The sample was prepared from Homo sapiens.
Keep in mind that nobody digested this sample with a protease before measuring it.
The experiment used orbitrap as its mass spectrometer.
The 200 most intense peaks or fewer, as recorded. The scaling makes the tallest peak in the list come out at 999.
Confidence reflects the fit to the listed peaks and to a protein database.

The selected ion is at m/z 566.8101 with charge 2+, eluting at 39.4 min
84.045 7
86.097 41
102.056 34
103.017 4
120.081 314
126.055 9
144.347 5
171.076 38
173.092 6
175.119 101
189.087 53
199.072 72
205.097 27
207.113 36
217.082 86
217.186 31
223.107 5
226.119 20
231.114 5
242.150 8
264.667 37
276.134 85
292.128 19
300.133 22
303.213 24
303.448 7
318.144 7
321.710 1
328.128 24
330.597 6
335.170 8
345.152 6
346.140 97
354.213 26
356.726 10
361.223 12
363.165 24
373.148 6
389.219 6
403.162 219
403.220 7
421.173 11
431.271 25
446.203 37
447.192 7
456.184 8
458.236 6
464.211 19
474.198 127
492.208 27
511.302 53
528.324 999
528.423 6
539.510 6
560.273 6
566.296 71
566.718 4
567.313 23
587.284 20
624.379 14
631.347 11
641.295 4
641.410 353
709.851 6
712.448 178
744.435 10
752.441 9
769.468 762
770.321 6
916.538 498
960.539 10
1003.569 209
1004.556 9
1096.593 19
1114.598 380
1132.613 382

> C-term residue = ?
R, that is, arginine.

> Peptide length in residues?
The peptide is 10 residues long.

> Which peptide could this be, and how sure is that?
ESFGALPQKR
Assignment confidence: confident

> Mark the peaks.
84.045 = Imm-E-H2O, 86.097 = Imm-L/I, 102.056 = a1, 120.081 = Imm-F, 175.119 = y1, 189.087 = a2, 199.072 = b2-H2O, 205.097 = internal FG, 217.082 = b2, 226.119 = internal PQ, 242.150 = internal GAL, 276.134 = internal FGA, 292.128 = internal SFG, 303.213 = y2, 346.140 = b3-H2O, 354.213 = internal PQK, 356.726 = y6 2+, 363.165 = internal SFGA, 389.219 = internal FGAL, 403.162 = b4-H2O, 421.173 = b4, 431.271 = y3, 464.211 = a5, 474.198 = b5-H2O, 492.208 = b5, 511.302 = y4-NH3, 528.324 = y4, 587.284 = b6-H2O, 624.379 = y5-NH3, 641.410 = y5, 712.448 = y6, 752.441 = y7-NH3, 769.468 = y7, 916.538 = y8, 1003.569 = y9, 1132.613 = precursor